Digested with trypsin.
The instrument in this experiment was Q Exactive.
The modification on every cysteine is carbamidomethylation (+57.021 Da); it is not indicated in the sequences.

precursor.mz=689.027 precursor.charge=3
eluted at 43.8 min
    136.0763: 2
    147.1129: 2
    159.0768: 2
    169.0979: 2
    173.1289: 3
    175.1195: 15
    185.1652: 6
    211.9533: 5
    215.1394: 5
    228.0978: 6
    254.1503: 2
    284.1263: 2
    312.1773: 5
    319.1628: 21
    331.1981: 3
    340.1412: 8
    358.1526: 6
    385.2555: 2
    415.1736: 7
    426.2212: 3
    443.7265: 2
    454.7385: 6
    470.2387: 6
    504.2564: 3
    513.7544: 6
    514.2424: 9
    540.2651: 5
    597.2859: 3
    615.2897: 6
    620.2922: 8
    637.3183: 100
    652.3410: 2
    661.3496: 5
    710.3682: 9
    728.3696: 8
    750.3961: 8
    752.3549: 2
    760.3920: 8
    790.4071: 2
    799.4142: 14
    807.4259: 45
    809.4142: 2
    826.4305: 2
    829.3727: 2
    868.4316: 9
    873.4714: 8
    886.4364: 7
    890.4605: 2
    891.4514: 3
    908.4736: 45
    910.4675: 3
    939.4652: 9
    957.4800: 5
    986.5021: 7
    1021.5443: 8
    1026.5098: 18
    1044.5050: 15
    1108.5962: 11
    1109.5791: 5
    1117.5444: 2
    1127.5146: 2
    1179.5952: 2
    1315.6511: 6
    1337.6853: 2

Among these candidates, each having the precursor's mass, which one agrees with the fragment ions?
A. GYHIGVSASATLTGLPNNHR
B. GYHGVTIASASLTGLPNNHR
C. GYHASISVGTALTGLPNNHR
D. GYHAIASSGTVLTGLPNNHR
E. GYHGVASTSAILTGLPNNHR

Candidate B: GYHGVTIASASLTGLPNNHR. Matched b and y ion counts: 14 for A, 24 for B, 14 for C, 14 for D and 16 for E.

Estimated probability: 99%
Peak labels: Y immonium 136.08; int(AS) 159.08; y1 175.12; int(TI) 215.14; y2 312.18; y5++ 319.16; b3-H2O 340.14; b3 358.15; b4 415.17; y3 426.22; b9++ 443.73; y8++ 454.74; b10-H2O++ 470.24; b11-H2O++ 513.75; b5 514.24; y4 540.27; b6-H2O 597.29; b6 615.29; y5-NH3 620.29; y5 637.32; b7-H2O 710.37; b7 728.37; y6 750.40; y7-NH3 790.41; b8 799.41; y7 807.43; b9-H2O 868.43; b9 886.44; y8-H2O 890.46; y8-NH3 891.45; y8 908.47; b10-H2O 939.47; b10 957.48; y9 1021.54; b11-H2O 1026.51; b11 1044.51; y10 1108.60; b14 1315.65; y13 1337.69